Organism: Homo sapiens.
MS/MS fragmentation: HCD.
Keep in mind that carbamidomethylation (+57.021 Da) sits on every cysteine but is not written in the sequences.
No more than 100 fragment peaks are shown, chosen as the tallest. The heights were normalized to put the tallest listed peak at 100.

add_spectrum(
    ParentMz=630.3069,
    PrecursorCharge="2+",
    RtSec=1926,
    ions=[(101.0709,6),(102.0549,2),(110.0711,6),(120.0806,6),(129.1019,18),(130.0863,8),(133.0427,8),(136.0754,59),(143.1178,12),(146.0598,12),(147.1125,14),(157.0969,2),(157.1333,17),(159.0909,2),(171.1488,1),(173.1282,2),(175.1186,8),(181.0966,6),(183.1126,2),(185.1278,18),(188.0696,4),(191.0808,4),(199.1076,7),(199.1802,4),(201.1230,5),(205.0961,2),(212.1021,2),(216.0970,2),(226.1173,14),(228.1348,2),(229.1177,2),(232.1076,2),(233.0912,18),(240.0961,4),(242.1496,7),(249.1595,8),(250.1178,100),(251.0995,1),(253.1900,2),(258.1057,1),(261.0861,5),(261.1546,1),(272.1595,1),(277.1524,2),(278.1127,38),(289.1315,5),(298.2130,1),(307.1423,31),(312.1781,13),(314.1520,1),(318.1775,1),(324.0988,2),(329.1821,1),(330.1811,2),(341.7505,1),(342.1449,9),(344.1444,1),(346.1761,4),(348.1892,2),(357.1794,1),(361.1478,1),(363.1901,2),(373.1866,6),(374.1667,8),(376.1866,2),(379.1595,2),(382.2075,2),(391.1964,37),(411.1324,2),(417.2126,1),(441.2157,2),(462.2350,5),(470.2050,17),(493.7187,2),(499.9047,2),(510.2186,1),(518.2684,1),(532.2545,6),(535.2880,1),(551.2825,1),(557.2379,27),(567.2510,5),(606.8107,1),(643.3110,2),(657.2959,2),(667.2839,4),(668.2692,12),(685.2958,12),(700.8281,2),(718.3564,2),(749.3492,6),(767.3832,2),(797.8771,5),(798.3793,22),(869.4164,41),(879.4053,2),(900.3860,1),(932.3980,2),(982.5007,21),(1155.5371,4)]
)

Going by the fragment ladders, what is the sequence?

The precursor, m/z 630.3069 with charge state 2+, has neutral mass 1258.599 Da.

y series from the C-terminal end, starting value H2O + H+ (19.018):
y1 147.1125: +128.0947 = K
y2 307.1423: +160.0298 = C(+57.02)
y3 470.2050: +163.0627 = Y
y4 557.2379: +87.0329 = S
y5 685.2958: +128.0579 = Q
y6 798.3793: +113.0835 = L/I
y7 869.4164: +71.0371 = A
y8 982.5007: +113.0843 = L/I
Whole peptide (MH+) minus the last y ion: 277.11 = perhaps N + Y (order unknown)

From a start of one proton (1.007), the b ions read from the N-terminal end:
b2 278.1127: +277.1054 = perhaps N + Y (order unknown)
b3 391.1964: +113.0837 = L/I
b4 462.2350: +71.0386 = A

These steps get as far as [277.1054 Da]LALQSYCK, leaving the gaps open. L = Leu or Ile.

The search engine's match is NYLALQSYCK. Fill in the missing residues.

NY weighs 277.106, for the gap of 277.1054.
Peptide mass: 1258.602 Da (calculated).

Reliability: 0.99
Peak assignments: 147.1125 is y1, 307.1423 is y2, 470.2050 is y3, 557.2379 is y4, 685.2958 is y5, 798.3793 is y6, 869.4164 is y7, 982.5007 is y8, 278.1127 is b2, 391.1964 is b3, 462.2350 is b4, 129.1019 is y1-H2O, 130.0863 is y1-NH3, 289.1315 is y2-H2O, 667.2839 is y5-H2O, 668.2692 is y5-NH3, 261.0861 is b2-NH3, 373.1866 is b3-H2O, 374.1667 is b3-NH3, 250.1178 is a2, 157.1333 is internal LA-CO, 185.1278 is internal LA, 216.0970 is internal QS, 233.0912 is internal SY-H2O, 242.1496 is internal LQ, 249.1595 is internal YL-CO, 251.0995 is internal SY, 277.1524 is internal YL, 298.2130 is internal LAL, 324.0988 is internal YC, 329.1821 is internal LQS, 348.1892 is internal YLA, 361.1478 is internal QSY-H2O, 379.1595 is internal QSY, 411.1324 is internal SYC, 101.0709 is immonium Q, 133.0427 is immonium C(cam), 136.0754 is immonium Y